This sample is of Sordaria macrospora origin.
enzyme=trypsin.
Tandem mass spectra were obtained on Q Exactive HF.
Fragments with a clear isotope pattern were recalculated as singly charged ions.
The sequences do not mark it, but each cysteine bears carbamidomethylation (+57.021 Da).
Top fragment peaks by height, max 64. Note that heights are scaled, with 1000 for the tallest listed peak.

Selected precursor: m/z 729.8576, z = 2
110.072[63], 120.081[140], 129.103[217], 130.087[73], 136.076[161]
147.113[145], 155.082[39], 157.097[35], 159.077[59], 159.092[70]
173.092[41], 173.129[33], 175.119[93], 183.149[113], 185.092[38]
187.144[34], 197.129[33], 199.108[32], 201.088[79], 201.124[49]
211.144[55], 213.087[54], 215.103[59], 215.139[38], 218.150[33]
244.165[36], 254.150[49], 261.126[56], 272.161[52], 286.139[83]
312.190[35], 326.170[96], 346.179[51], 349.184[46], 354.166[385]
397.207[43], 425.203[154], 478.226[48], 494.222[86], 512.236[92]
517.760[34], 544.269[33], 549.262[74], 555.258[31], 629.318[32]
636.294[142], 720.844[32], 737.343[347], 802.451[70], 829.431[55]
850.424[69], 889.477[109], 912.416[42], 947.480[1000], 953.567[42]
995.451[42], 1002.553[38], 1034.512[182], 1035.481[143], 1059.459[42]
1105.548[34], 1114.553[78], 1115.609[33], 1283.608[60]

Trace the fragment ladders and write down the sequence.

Charge 2+ and m/z 729.8576 put the neutral mass of the precursor at 1457.701 Da.

y fragments, read from the C-terminus, starting with one water and one proton (19.018):
y1 175.119: +156.101 = R
y3 349.184: +174.065 = perhaps S + S
y4 478.226: +129.042 = E
y5 549.262: +71.036 = A
y6 636.294: +87.032 = S
y7 737.343: +101.049 = T
y8 850.424: +113.081 = L/I
y9 947.480: +97.056 = P
y10 1034.512: +87.032 = S
y11 1105.548: +71.036 = A
Taking the last y ion from MH+ leaves 353.16 = an unread stretch

The b series goes from the N-terminus, and its starting value is a proton (1.007):
b? 354.166: +353.159 = an unread stretch
b? 425.203: +71.037 = A
b? 512.236: +87.033 = S

Result: <gap 353.159>ASPLTSAE<gap 174.065>R, incomplete where a mass is shown. I and L are not distinguished.

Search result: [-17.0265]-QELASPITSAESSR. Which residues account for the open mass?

[-17.0265]-QEL accounts for the 353.159 gap (calc. 353.159).
SS accounts for the 174.065 gap (calc. 174.064).
Peptide mass: 1457.700 Da (calculated).

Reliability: very high
Labelled peaks:
- y9, 947.480
- b3, 354.166
- y7, 737.343
- y10, 1034.512
- b4, 425.203
- y6, 636.294
- int. PI-CO, 183.149
- a3, 326.170
- y1, 175.119
- b5, 512.236
- b5-H2O, 494.222
- int. AE, 201.088
- y5, 549.262
- y8, 850.424
- int. AS, 159.077
- int. PI, 211.144
- a2, 213.087
- int. LAS, 272.161
- int. LAS-H2O, 254.150
- y4, 478.226
- y3, 349.184
- a4, 397.207
- int. AE-CO, 173.092
- int. SP, 185.092
- int. IT, 215.139
- int. PIT, 312.190
- int. SP-CO, 157.097
- int. IT-CO, 187.144
- y10(2+), 517.760
- y11, 1105.548
- y11-H2O(2+), 544.269
- int. IT-H2O, 197.129